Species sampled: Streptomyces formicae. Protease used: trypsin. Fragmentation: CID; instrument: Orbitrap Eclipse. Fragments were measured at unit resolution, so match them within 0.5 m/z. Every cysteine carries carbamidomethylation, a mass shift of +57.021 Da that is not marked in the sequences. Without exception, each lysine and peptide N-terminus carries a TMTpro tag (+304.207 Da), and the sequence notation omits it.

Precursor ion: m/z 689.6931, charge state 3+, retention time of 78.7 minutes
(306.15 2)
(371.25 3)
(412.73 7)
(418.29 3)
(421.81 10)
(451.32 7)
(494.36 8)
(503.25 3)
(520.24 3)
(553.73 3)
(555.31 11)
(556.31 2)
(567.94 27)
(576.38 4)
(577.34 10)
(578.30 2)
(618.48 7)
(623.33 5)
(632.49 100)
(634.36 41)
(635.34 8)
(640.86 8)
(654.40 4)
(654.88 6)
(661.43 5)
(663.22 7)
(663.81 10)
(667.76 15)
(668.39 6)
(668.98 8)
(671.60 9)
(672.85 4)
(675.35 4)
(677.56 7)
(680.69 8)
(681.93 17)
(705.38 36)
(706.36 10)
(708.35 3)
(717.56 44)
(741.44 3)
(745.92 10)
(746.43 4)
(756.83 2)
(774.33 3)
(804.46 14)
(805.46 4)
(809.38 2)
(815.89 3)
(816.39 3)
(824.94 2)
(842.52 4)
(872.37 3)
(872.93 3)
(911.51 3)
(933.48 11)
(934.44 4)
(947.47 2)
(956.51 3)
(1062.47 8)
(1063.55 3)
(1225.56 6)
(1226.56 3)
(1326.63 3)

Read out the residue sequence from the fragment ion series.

The uncharged mass of the precursor at m/z 689.6931 (3+) is 2066.057 Da.

y ions read from the C-terminal end; the starting point is water plus a proton (19.018):
y2 306.15: +287.13 = a gap that may be M + R, or T + W (this step gives no order)
y4 520.24: +214.09 = a gap that may be D + V, or L/I + T (this step gives no order)
y5 577.34: +57.10 = G
y6 634.36: +57.02 = G
y7 705.38: +71.02 = A
y8 804.46: +99.08 = V
y9 933.48: +129.02 = E
y10 1062.47: +128.99 = E
y11 1225.56: +163.09 = Y
y12 1326.63: +101.07 = T
Remaining mass between the last y ion and MH+: 740.43 = a gap, left open

The b ladder begins at 1.007 (a proton) and is read from the N-terminus:
b1 418.29: +417.28 = L/I with the terminal +304.21
b2 555.31: +137.02 = H
b3 741.44: +186.13 = W
b4 842.52: +101.08 = T

Putting the steps together: LHWTYEEVAGG[214.09 Da][287.13 Da]. This is not a full sequence. Any L could be I.

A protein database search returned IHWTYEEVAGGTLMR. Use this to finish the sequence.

The gap of 214.09 is TL, calculated 214.132.
The gap of 287.13 is MR, calculated 287.142.
Calculated mass 2066.058 Da; observed 2066.057 Da.

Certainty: 0.99
Explained peaks:
y2	306.15
b3 2+	371.25
b1	418.29
b4 2+	421.81
b5-H2O 2+	494.36
y4	520.24
b2	555.31
b2 iso1	556.31
b6 2+	567.94
y5	577.34
y5 iso1	578.30
b7-H2O 2+	623.33
b7 2+	632.49
y6	634.36
y6 iso1	635.34
y12 2+	663.81
b8-H2O 2+	672.85
b8 2+	681.93
y7	705.38
y7 iso1	706.36
b9 2+	717.56
b3	741.44
b10 2+	745.92
y13 2+	756.83
b11 2+	774.33
y8	804.46
y8 iso1	805.46
b12 2+	824.94
b4	842.52
y9	933.48
y9 iso1	934.44
y10	1062.47
y10 iso1	1063.55
y11	1225.56
y11 iso1	1226.56
y12	1326.63